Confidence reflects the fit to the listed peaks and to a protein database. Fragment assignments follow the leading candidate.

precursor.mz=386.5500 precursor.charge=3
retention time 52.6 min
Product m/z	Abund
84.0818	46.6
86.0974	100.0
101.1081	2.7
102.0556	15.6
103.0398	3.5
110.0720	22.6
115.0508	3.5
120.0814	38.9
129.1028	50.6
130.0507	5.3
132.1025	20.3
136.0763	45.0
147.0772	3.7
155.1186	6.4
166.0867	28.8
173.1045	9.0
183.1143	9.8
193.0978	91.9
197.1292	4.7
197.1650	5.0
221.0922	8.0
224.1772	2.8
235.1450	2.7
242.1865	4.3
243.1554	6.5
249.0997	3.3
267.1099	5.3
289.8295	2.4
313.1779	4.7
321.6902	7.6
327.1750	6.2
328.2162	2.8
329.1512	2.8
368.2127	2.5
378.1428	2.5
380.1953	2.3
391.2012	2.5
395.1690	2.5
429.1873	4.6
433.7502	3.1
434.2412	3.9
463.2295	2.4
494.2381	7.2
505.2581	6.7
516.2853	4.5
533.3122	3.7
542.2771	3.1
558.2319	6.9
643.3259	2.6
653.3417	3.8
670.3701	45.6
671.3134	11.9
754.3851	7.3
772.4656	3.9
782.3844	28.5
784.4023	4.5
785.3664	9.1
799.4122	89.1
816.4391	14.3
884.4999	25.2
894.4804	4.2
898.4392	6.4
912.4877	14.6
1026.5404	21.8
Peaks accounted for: 84.0818: imm(K-NH3), 86.0974: imm(L/I), 101.1081: a1, 102.0556: imm(E), 110.0720: imm(H), 132.1025: y1, 136.0763: imm(Y), 224.1772: b2-H2O, 242.1865: b2, 249.0997: int(HE-H2O), 267.1099: int(HE), 327.1750: b5-NH3²⁺, 380.1953: int(HEI), 391.2012: b6-H2O²⁺, 395.1690: int(QHE), 429.1873: int(YQH), 494.2381: int(HEIN), 505.2581: b8-NH3²⁺, 516.2853: b4-NH3, 533.3122: b4, 542.2771: int(LYQH), 558.2319: int(YQHE), 653.3417: b5-NH3, 670.3701: b5, 782.3844: b6-NH3, 799.4122: b6, 894.4804: b7-H2O, 898.4392: y7-H2O, 1026.5404: b8
Likeliest peptide: KLYQHEINL
P(correct): 0.99
PTMs: none; Molecular formula: C53H84N14O15; Calculated monoisotopic mass: 1156.6241 Da; Error: +3.5 ppm; Intensity explained: 56%; Bonds covered: 5 of 8; Protein match: CCAAT/enhancer-binding protein zeta (CEBPZ, Q03701); Taxon: Homo sapiens; Observed mass: 1156.628 Da; Order taken from the database: K1-L2, Y3-Q4, I7-N8

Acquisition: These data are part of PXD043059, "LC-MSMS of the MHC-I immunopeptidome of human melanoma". The sample derives from Homo sapiens. The study maps the MHC class I immunopeptidome of human melanoma to identify tumor antigens for immunotherapy. HLA class I-bound peptides were immunopurified and sequenced by LC-MS/MS, and the peptides were identified against sample-specific databases built from RNA-sequencing. The deposited runs come from several melanoma samples (cell lines or tumor tissues), each injected once or twice, with no treatment groups. Recorded for this sample: extract: MHC class I immunoprecipitated peptides. Protease: none. The spectra were recorded on orbitrap.